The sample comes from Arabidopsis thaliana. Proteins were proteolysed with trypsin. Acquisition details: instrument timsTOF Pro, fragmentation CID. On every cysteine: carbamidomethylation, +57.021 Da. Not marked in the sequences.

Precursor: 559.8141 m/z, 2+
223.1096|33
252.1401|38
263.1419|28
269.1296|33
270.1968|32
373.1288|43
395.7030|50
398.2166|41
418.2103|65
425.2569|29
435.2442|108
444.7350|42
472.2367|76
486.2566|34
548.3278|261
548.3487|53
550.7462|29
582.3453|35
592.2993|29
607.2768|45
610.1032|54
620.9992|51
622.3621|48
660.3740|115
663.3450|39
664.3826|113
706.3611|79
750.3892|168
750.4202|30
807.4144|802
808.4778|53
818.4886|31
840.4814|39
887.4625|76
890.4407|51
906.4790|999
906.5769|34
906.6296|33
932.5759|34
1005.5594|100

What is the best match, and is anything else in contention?
LVVGSDLPYR
Chance of being right: 99%
Competing matches: none close

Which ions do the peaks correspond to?
y3: 435.24
y4: 548.33
y5: 663.35
y6: 750.39
y7: 807.41
y8: 906.48
y9: 1005.56
y3-NH3: 418.21
y7-NH3++: 395.70
y8-H2O++: 444.74

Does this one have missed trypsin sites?
There are none.

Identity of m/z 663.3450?
What appears at m/z 663.3450 is y5, namely the last 5 residues (DLPYR), charge 1+.

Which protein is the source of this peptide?
SEC12-like protein 2 (STL2P, Q39221), residues 97 to 106 (not unique: other genes encoding it, 3).